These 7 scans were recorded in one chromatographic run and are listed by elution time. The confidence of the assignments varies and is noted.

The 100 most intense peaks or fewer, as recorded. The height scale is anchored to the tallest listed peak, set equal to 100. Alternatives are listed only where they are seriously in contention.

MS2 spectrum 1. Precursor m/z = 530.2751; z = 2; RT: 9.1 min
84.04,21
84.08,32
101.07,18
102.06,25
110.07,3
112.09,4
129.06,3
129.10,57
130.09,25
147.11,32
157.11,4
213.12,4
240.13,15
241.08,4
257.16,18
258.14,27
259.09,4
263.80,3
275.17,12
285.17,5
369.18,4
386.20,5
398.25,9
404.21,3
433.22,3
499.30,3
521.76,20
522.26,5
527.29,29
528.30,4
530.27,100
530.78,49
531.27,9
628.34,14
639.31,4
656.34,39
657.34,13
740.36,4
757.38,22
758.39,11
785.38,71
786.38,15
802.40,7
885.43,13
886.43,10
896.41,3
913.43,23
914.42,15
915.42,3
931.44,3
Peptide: RQLEEEQK
ID confidence: 0.99
Assigned peaks:
Imm-E-H2O 84.04
Imm-K-NH3 84.08
Imm-Q 101.07
Imm-E 102.06
Imm-R-NH3 112.09
y1-H2O 129.10
y1-NH3 130.09
y1 147.11
int. EE-H2O 241.08
y2-H2O 257.16
y2-NH3 258.14
int. EE 259.09
y2 275.17
b2 285.17
y3-H2O 386.20
b3 398.25
y3 404.21
a4 499.30
precursor-NH3^2 521.76
precursor-NH3^2 iso1 522.26
b4 527.29
b4 iso1 528.30
precursor^2 530.27
precursor^2 iso1 530.78
a5 628.34
b5-NH3 639.31
b5 656.34
b5 iso1 657.34
a6 757.38
a6 iso1 758.39
b6 785.38
b6 iso1 786.38
y7-H2O 885.43
y7-H2O iso1 886.43
b7-NH3 896.41
b7 913.43

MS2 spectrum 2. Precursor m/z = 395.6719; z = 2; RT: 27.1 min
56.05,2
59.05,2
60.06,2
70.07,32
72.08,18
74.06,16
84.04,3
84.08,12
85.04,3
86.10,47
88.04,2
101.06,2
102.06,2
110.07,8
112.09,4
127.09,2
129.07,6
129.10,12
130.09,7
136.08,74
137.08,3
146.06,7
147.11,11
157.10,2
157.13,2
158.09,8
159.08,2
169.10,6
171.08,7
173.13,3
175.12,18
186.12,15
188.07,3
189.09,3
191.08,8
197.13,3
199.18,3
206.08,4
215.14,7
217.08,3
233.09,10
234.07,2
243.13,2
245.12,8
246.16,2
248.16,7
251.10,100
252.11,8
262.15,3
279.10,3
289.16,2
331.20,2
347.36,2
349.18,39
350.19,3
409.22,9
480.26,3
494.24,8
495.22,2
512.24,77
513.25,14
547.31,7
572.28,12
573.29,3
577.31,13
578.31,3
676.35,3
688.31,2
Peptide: no confident match

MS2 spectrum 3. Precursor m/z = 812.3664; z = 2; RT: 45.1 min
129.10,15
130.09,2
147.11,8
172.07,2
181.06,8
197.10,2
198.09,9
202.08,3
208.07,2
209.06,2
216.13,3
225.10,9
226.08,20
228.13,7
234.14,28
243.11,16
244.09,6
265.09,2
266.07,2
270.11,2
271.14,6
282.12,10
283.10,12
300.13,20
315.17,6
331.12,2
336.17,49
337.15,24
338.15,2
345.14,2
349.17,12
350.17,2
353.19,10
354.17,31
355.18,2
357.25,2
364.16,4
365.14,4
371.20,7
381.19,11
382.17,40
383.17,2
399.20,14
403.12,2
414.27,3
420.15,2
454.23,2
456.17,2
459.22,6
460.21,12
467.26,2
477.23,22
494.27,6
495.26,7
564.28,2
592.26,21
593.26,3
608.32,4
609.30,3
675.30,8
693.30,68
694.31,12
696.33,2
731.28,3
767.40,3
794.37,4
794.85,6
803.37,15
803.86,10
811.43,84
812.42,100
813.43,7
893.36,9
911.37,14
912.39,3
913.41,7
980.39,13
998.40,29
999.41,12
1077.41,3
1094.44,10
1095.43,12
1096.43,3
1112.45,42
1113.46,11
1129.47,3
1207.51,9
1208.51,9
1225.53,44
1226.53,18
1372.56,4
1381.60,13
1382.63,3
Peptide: unassigned

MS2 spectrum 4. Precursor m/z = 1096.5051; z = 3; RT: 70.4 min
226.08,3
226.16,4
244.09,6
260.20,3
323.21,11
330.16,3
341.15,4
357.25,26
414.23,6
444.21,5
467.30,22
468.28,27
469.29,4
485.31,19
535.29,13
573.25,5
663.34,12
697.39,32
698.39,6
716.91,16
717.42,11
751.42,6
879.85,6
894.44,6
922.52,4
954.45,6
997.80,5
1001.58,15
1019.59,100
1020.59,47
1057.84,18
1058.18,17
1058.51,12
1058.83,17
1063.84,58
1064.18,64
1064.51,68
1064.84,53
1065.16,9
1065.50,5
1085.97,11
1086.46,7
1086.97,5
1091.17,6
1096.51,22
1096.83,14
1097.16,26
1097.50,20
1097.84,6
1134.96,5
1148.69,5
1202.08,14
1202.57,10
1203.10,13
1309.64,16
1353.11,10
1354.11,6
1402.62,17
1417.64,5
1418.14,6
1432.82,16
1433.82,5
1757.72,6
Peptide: unknown

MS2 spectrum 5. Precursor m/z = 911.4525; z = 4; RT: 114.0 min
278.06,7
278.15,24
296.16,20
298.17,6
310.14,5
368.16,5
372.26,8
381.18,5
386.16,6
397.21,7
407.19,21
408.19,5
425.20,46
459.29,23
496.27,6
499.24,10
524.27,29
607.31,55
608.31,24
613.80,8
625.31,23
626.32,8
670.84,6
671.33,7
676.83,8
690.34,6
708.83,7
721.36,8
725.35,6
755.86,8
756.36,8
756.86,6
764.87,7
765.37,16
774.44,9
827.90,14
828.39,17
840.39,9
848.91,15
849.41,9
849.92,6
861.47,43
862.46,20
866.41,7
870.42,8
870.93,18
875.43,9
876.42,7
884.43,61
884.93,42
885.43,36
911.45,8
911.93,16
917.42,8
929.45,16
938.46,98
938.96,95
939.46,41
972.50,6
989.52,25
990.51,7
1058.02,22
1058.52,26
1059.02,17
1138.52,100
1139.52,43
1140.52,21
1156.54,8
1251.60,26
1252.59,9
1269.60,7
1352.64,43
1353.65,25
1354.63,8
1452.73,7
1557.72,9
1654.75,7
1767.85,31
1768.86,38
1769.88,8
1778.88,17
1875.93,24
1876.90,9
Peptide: LPSNSLGFTATHNTSPAAPPTEVTIC[+45.9877]QSSEVSKPK
ID confidence: 0.99
Assigned peaks:
int. C[+45.9877]Q 278.06
int. PPT-H2O 278.15
int. PPT 296.16
b3 298.17
y3 372.26
int. PSNS 386.16
int. PPTE 425.20
y4 459.29
b5 499.24
int. PPTEV 524.27
b12^2 613.80
int. PPTEVT 625.31
int. PPTEVT iso1 626.32
b13^2 670.84
b13^2 iso1 671.33
y12^2 676.83
b14^2 721.36
b15-H2O^2 755.86
b15^2 764.87
y7 774.44
b17-NH3^2 840.39
b17^2 848.91
b17^2 iso1 849.41
b17^2 iso2 849.92
y8 861.47
b18-H2O^2 875.43
b18^2 884.43
b18^2 iso1 884.93
b18^2 iso2 885.43
precursor^4 911.45
y17-H2O^2 929.45
y17^2 938.46
y17^2 iso1 938.96
y17^2 iso2 939.46
y9-NH3 972.50
y9 989.52
y20^2 1058.02
y20^2 iso1 1058.52
y20^2 iso2 1059.02
y10 1138.52
y10 iso1 1139.52
y10 iso2 1140.52
y11 1251.60
y12 1352.64
y12 iso1 1353.65
b18 1767.85
b18 iso1 1768.86
b18 iso2 1769.88
y16 1778.88
y17 1875.93

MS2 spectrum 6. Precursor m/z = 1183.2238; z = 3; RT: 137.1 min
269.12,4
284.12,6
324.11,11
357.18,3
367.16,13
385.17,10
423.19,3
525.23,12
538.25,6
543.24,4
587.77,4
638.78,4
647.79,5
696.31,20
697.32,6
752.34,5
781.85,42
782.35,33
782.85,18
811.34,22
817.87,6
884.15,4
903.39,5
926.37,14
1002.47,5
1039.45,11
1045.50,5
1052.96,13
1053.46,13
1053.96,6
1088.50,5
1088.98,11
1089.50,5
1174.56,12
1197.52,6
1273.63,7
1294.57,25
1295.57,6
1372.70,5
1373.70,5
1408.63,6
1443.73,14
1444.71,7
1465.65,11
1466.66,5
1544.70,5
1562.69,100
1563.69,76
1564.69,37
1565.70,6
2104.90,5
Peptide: LASPSGSTSSGLEVVAPEGTSAPGGGPGTLDDSATIC[+45.9877]R
ID confidence: 0.90
Assigned peaks:
int. PGGG 269.12
int. PEG 284.12
y2 324.11
int. TSAP 357.18
int. PEGT 385.17
int. PGGGPG 423.19
y4 538.25
int. PEGTSA 543.24
y12-H2O^2 638.78
y12^2 647.79
y6 696.31
y6 iso1 697.32
y16^2 781.85
y16^2 iso1 782.35
y16^2 iso2 782.85
y7 811.34
y8 926.37
y9 1039.45
b12 1045.50
y22^2 1052.96
y22^2 iso1 1053.46
y22^2 iso2 1053.96
y23^2 1088.50
b13 1174.56
y11 1197.52
b14 1273.63
y12 1294.57
y12 iso1 1295.57
b15 1372.70
b15 iso1 1373.70
y14 1408.63
b16 1443.73
y15 1465.65
y15 iso1 1466.66
y16-H2O 1544.70
y16 1562.69
y16 iso1 1563.69
y16 iso2 1564.69
y16 iso3 1565.70
y22 2104.90

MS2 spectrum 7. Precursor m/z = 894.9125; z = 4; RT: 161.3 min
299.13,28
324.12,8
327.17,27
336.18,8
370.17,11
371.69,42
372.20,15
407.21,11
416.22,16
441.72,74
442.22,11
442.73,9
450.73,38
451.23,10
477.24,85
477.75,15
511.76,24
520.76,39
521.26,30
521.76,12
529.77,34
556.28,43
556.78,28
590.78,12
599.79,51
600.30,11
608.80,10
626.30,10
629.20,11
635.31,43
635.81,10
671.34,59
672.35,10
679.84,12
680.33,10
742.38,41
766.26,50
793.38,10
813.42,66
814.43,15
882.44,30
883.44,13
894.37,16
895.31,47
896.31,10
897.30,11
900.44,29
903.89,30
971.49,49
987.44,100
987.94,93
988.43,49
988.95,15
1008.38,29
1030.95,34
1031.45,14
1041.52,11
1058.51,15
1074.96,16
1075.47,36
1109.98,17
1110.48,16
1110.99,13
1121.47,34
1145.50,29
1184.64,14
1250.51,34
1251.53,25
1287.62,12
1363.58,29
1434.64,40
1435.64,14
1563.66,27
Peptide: RSTAPSAAASASASAAASSPAGGGAEALELLEHC[+45.9877]GVC[+45.9877]R
ID confidence: 0.99
Assigned peaks:
y2 324.12
b7-H2O^2 327.17
b7^2 336.18
b8^2 371.69
b8^2 iso1 372.20
b9^2 407.21
b4 416.22
b10-H2O^2 441.72
b10-H2O^2 iso1 442.22
b10-H2O^2 iso2 442.73
b10^2 450.73
b10^2 iso1 451.23
b11-H2O^2 477.24
b11-H2O^2 iso1 477.75
b12-H2O^2 520.76
b12-H2O^2 iso1 521.26
b12-H2O^2 iso2 521.76
b12^2 529.77
b13-H2O^2 556.28
b13-H2O^2 iso1 556.78
b14-H2O^2 599.79
b6 600.30
b14^2 608.80
y5 629.20
b15-H2O^2 635.31
b15-H2O^2 iso1 635.81
b7 671.34
b7 iso1 672.35
b16^2 679.84
b16^2 iso1 680.33
b8 742.38
y6 766.26
b19-H2O^2 793.38
b9 813.42
b9 iso1 814.43
b10-H2O 882.44
b10-H2O iso1 883.44
b10 900.44
b11 971.49
y19^2 987.44
y19^2 iso1 987.94
y8 1008.38
y20^2 1030.95
y20^2 iso1 1031.45
b12 1058.51
y22^2 1109.98
y22^2 iso1 1110.48
y22^2 iso2 1110.99
y9 1121.47
y23^2 1145.50
y10 1250.51
y26-NH3^2 1251.53
b15 1287.62
y11 1363.58
y12 1434.64
y12 iso1 1435.64
y13 1563.66

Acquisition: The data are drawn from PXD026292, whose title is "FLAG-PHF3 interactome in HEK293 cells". The biological material was derived from Homo sapiens. Sample conditions: strain: HEK293T; material: cells (anti-FLAG immunoprecipitate); time: 48 h after transfection; extract: glycine eluate, trypsin digest. The peptides result from digestion with trypsin. Run on Q Exactive, fragmented with HCD.